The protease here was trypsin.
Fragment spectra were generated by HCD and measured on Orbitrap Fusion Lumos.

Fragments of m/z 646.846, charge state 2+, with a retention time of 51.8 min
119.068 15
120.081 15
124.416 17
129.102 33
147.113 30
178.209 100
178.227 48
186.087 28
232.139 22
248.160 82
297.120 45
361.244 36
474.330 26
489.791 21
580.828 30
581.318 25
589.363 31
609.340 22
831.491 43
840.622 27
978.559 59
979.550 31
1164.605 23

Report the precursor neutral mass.
Evaluating 2 × (m/z − 1.00728) gives 1291.677 Da.

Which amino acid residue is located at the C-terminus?
K, that is, lysine.

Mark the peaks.
y1 +K (147.113) | y2 +T (248.160) | y3 +I (361.244) | y4 +I (474.330) | y5 +D (589.363) | y6 +K[+114.0429] (831.491) | y7 +F (978.559) | y7++ (489.791) | y1-H2O (129.102) | b3-H2O (297.120) | int. GQ (186.087) | immonium F (120.081)

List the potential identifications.
1. EGQFK[+114.0429]DIITK [almost certain]